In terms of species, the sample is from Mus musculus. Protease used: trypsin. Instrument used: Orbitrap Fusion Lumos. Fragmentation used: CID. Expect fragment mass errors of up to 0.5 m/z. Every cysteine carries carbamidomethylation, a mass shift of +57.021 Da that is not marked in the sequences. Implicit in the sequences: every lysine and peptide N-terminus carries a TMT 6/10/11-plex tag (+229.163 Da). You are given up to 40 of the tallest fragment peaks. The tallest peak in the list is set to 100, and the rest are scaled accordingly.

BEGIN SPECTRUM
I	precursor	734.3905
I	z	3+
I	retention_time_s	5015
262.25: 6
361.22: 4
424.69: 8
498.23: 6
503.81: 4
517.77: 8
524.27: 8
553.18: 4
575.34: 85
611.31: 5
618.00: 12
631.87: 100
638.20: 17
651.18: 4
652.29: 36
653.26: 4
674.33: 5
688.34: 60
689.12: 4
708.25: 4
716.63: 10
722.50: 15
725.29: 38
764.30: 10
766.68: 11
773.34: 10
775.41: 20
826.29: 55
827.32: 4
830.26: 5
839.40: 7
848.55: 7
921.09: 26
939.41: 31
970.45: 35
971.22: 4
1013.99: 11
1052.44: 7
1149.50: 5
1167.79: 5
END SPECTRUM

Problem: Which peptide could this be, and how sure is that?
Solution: {"GHEVPVWDILTSNYVSR": "99%"}

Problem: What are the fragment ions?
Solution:
  262.25 y(2)
  361.22 y(3)
  424.69 b(6)++
  517.77 b(7)++ or y(9)-H2O++
  524.27 y(4)
  553.18 b(3)
  575.34 b(8)++
  631.87 b(9)++
  638.20 y(5)
  652.29 b(4)
  653.26 b(4) 13C
  688.34 b(10)++
  708.25 y(6)-NH3
  725.29 y(6)
  766.68 y(13)-H2O++ or y(13)-NH3++
  773.34 b(12)-H2O++
  775.41 y(13)++
  826.29 y(7)
  827.32 y(7) 13C
  839.40 b(13)++
  848.55 b(6)
  921.09 b(14)++
  939.41 y(8)
  970.45 b(15)++
  1013.99 b(16)++
  1052.44 y(9)
  1149.50 b(8)

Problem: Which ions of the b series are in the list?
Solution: b3, b4, b6, b8, b9, b10, b13, b14, b15 and b16.